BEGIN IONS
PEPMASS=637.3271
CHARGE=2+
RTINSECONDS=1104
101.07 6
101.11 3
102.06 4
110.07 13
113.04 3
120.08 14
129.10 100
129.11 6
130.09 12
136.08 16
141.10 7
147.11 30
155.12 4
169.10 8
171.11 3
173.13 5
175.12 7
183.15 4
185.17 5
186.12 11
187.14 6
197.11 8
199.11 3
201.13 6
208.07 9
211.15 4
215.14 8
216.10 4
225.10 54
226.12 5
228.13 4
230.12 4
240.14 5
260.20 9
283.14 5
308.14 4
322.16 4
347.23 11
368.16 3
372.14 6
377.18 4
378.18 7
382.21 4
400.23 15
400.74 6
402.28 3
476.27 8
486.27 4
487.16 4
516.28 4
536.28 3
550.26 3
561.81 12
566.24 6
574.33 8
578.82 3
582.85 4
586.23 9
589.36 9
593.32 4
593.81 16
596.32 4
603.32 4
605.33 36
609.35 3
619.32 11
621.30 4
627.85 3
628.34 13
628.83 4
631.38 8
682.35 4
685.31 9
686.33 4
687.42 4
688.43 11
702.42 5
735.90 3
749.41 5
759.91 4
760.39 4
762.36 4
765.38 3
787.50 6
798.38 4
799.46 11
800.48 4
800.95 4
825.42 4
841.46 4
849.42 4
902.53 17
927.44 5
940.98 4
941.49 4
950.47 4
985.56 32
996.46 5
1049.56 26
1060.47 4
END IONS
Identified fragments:
- 147.11: y1 +K
- 260.20: y2 +L
- 347.23: y3 +S
- 476.27: y4 +E
- 589.36: y5 +I
- 688.43: y6 +V
- 787.50: y7 +V
- 902.53: y8 +D
- 1049.56: y9 +M[Oxidation]
- 593.81: y10^2 +H
- 225.10: b2 +SH
- 372.14: b3 +M[Oxidation]
- 487.16: b4 +D
- 586.23: b5 +V
- 685.31: b6 +V
- 798.38: b7 +I
- 927.44: b8 +E
- 129.10: y1-18
- 130.09: y1-17
- 985.56: y9-64
- 516.28: y9-18^2
- 561.81: y10-64^2
- 308.14: b3-64
- 950.47: b9-64
- 996.46: b9-18
- 197.11: a2
- 605.33: precursor-64^2
- 101.11: imm(K)
- 102.06: imm(E)
- 110.07: imm(H)
Match: SHM[Oxidation]DVVIESLK
Confidence: 0.99
Modified residues: oxidation on M3 | Chemical formula: C54H92N14O19S | Calculated mass: 1272.6384 Da | Error: +1.0 ppm | Cleavages seen: 10 of 10 | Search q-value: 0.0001 | Precursor neutral mass: 1272.640 Da

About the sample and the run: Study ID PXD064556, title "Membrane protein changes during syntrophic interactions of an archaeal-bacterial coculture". Species in the dataset: Nitratidesulfovibrio vulgaris str. Hildenborough and Methanococcus maripaludis S2. Sample conditions: treatment: monoculture; material: whole cells; medium: CCMA medium, anaerobic, 37 °C; time: stationary phase. Enzyme used for proteolysis: trypsin. Spectra from Orbitrap Exploris 480, fragmentation method HCD.